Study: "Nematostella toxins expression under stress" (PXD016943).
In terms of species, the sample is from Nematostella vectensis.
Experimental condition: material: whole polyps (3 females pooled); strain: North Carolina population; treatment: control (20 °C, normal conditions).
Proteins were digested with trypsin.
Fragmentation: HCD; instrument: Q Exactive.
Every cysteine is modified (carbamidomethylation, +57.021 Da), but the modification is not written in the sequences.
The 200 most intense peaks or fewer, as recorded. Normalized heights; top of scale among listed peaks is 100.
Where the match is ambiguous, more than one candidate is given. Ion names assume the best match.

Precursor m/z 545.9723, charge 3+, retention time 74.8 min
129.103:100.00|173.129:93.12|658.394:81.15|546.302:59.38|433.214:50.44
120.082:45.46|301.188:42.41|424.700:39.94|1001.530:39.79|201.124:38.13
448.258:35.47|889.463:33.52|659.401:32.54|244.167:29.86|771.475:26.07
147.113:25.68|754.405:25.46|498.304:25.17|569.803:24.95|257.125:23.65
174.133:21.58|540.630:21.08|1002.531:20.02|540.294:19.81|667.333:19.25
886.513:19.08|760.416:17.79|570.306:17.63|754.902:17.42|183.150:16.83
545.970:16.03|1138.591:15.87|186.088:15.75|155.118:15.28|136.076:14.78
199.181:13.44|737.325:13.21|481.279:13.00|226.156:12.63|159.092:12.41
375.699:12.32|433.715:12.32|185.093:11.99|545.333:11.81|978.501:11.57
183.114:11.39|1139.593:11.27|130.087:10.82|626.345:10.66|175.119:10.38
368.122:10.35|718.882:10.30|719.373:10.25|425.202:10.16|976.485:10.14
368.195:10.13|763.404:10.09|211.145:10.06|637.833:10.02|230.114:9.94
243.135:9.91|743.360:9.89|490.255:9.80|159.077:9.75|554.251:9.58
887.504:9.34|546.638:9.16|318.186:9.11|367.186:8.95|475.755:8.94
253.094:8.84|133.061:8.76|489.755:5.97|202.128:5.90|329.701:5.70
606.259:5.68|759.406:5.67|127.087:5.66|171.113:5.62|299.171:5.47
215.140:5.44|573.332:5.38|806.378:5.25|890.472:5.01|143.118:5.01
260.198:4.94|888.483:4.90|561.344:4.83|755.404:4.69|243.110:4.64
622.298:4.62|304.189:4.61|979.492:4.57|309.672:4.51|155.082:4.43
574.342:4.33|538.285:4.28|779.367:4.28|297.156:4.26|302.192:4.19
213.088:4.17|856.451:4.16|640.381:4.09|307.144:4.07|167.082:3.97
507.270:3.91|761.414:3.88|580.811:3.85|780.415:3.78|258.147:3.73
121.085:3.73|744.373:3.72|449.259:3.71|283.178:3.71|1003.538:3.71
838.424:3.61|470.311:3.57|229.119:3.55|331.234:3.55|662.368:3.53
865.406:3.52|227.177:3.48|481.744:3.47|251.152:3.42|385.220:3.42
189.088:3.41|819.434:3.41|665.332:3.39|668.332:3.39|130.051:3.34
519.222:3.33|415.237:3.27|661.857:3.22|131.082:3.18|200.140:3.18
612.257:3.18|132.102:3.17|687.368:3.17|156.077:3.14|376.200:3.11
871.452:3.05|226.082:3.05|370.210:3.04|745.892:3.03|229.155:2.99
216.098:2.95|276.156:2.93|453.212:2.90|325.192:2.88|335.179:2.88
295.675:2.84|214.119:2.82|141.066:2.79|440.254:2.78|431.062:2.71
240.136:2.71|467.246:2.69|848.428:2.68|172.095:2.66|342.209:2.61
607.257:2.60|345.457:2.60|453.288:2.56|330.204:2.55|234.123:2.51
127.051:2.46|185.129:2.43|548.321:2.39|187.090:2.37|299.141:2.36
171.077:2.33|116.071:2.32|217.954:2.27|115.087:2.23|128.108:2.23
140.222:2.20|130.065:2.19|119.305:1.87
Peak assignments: 147.113: y1 +K; 244.167: y2 +P; 301.188: y3 +G; 448.258: y4 +F; 561.344: y5 +L; 658.394: y6 +P; 329.701: y6++; 771.475: y7 +L; 886.513: y8 +D; 1001.530: y9 +D; 1138.591: y10 +H; 569.803: y10++; 626.345: y11++ +L; 661.857: y12++ +A; 718.882: y13++ +N; 754.405: y14++ +A; 200.140: b2 +KA; 385.220: b4 +NA; 498.304: b5 +L; 318.186: b6++ +H; 375.699: b7++ +D; 865.406: b8 +D; 433.214: b8++; 978.501: b9 +L; 489.755: b9++; 538.285: b10++ +P; 129.103: y1-H2O; 130.087: y1-NH3; 226.156: y2-H2O; 283.178: y3-H2O; 745.892: y14-NH3++; 183.114: b2-NH3; 297.156: b3-NH3; 368.195: b4-NH3; 481.279: b5-NH3; 309.672: b6-NH3++; 367.186: b7-NH3++; 424.700: b8-NH3++; 470.311: a5; 540.294: precursor-NH3+++; 545.970: precursor+++; 127.087: internal-GP-CO; 155.082: internal-GP; 183.150: internal-LP-CO; 185.129: internal-AL; 186.088: internal-AN; 201.124: internal-DL-CO; 211.145: internal-LP; 229.119: internal-DL; 251.152: internal-LH; 253.094: internal-HD; 257.125: internal-ANA; 299.171: internal-NAL; 368.122: internal-HDD; 370.210: internal-ANAL; 415.237: internal-PLFG; 120.082: imm(F); 121.085: imm(F) isotope; 187.090: internal-AN isotope; 202.128: internal-DL-CO isotope; 302.192: y3 isotope; 330.204: y6++ isotope; 376.200: b7++ isotope; 425.202: b8-NH3++ isotope; 433.715: b8++ isotope; 449.259: y4 isotope; 540.630: precursor-NH3+++ isotope; 570.306: y10++ isotope; 659.401: y6 isotope; 754.902: y14++ isotope; 755.404: y14++ 2nd isotope; 1002.531: y9 isotope; 1003.538: y9 2nd isotope; 1139.593: y10 isotope
Top candidate: KANALHDDLPLFGPK [confident, 99%]
PTMs: none; Molecular formula: C75H118N20O21; Monoisotopic mass: 1634.8780 Da; Precursor error: +10.4 ppm; Cleavages seen: 14 of 14; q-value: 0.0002; Source protein: Calponin-homology (CH) domain-containing protein (NEMVEDRAFT_v1g200103, A7RPE4); Position in protein: 137-151; Protein's organism: Nematostella vectensis; Neutral mass: 1634.895 Da; Residues whose order the peaks leave open: none